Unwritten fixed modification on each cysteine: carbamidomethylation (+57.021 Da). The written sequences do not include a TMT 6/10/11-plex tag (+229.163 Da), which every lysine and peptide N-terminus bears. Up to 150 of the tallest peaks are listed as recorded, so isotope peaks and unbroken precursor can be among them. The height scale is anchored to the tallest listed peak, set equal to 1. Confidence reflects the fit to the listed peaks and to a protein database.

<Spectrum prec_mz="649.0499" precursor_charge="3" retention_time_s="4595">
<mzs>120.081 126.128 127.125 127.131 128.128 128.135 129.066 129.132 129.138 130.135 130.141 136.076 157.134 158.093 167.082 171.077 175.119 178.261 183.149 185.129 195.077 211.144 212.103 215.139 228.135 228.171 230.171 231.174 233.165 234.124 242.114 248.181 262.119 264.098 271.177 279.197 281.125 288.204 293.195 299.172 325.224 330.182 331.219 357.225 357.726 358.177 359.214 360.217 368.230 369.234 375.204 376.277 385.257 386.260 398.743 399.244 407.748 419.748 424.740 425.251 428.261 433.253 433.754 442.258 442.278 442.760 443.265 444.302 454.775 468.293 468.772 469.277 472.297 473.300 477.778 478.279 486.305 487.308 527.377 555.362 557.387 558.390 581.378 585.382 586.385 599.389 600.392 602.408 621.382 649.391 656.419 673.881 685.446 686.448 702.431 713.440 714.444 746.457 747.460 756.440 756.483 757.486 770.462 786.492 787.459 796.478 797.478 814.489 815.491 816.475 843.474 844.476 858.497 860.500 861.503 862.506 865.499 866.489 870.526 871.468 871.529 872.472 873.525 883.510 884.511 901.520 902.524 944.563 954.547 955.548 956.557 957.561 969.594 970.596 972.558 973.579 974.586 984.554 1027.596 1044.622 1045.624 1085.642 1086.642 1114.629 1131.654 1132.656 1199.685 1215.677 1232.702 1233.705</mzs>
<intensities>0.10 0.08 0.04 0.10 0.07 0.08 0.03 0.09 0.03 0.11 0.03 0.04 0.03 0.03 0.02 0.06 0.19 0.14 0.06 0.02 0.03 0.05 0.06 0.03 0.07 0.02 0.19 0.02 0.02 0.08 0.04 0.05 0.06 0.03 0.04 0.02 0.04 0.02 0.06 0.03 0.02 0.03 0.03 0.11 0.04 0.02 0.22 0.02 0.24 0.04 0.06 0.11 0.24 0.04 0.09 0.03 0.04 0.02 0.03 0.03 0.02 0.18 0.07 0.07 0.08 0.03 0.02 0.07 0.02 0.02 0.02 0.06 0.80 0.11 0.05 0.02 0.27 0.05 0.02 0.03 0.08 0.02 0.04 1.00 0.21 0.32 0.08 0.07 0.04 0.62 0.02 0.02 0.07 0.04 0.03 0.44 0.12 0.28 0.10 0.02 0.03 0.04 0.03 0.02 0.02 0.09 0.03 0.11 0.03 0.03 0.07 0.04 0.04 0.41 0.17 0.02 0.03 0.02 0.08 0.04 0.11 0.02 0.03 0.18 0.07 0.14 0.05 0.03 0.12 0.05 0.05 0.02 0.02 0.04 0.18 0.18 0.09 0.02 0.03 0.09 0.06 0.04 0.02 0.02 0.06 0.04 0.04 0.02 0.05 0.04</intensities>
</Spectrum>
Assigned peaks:
120.081  F immonium
126.128  tag reporter
127.125  tag reporter
127.131  tag reporter
128.128  tag reporter
128.135  tag reporter
129.132  tag reporter
129.138  tag reporter
130.135  tag reporter
130.141  tag reporter
157.134  int AL-28
158.093  y1-17
175.119  y1
183.149  int PL-28
185.129  int AL
211.144  int PL
215.139  int LT
228.135  int LN
230.171  cleaved tag
231.174  cleaved tag M+1
234.124  int NF-28
262.119  int NF
271.177  y2-17
288.204  y2
299.172  int ALN
331.219  a1
359.214  b1
360.217  b1 M+1
368.230  y3-17
369.234  y3-17 M+1
375.204  int LNF
385.257  y3
386.260  y3 M+1
444.302  a2
468.293  y4-18
469.277  y4-17
472.297  b2
473.300  b2 M+1
486.305  y4
487.308  y4 M+1
557.387  a3
558.390  a3 M+1
581.378  y5-18
585.382  b3
586.385  b3 M+1
599.389  y5
600.392  y5 M+1
685.446  a4
686.448  a4 M+1
713.440  b4
714.444  b4 M+1
746.457  y6
747.460  y6 M+1
786.492  a5
796.478  b5-18
797.478  b5-18 M+1
814.489  b5
815.491  b5 M+1
843.474  y7-17
844.476  y7-17 M+1
860.500  y7
861.503  y7 M+1
862.506  y7 M+2
873.525  a6
883.510  b6-18
884.511  b6-18 M+1
901.520  b6
902.524  b6 M+1
944.563  a7
954.547  b7-18
955.548  b7-18 M+1
956.557  y8-17
957.561  y8-17 M+1
972.558  b7
973.579  y8
974.586  y8 M+1
1027.596  y9-17
1044.622  y9
1045.624  y9 M+1
1085.642  b8
1086.642  b8 M+1
1114.629  y10-17
1131.654  y10
1132.656  y10 M+1
1199.685  b9
1215.677  y11-17
1232.702  y11
1233.705  y11 M+1
Shortlist: {"ELIQTSALNFLTPLR": "confident, 99%"}
PTMs: only the fixed ones
Molecular formula: C86[13C]4H150N21[15N]O25
Calculated mass: 1944.1247 Da
Share of listed intensity explained: 74%
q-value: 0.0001
Order taken from the database: none

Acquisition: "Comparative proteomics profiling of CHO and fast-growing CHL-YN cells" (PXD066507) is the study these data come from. The sample comes from Cricetulus griseus. Recorded for this sample: tmt channels: CHO-K1-IgG cells, CHL-YN-IgG cells, lung tissue (triplicates); fraction: 24. Protein cleavage by trypsin. Data were collected with HCD fragmentation on Orbitrap Fusion Lumos.